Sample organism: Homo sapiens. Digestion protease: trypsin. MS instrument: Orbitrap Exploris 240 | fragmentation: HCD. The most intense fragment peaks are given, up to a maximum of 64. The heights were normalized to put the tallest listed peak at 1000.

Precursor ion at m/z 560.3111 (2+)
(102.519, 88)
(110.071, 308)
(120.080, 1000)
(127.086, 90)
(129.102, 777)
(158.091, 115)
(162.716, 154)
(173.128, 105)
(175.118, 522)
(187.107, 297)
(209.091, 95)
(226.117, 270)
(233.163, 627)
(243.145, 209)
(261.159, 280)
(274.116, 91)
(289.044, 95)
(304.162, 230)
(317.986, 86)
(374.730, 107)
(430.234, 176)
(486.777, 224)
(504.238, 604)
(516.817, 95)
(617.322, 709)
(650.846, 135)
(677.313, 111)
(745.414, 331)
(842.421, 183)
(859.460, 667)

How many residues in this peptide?
Residue count: 9.

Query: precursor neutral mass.
Evaluating 2 × (m/z − 1.00728) gives 1118.608 Da.

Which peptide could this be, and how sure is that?
FLNKLAEER, very strong, 99%

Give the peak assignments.
immonium F	120.08
y_5	617.32
y_7	859.46
a_2	233.16
y_4	504.24
y_1	175.12
y_6	745.41
b_2	261.16
y_2	304.16
y_8^2+	486.78
b_2-18	243.15
y_7-17	842.42
y_7^2+	430.23
y_1-17	158.09

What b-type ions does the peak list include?
b2.

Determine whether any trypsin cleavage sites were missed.
1 missed: after K4.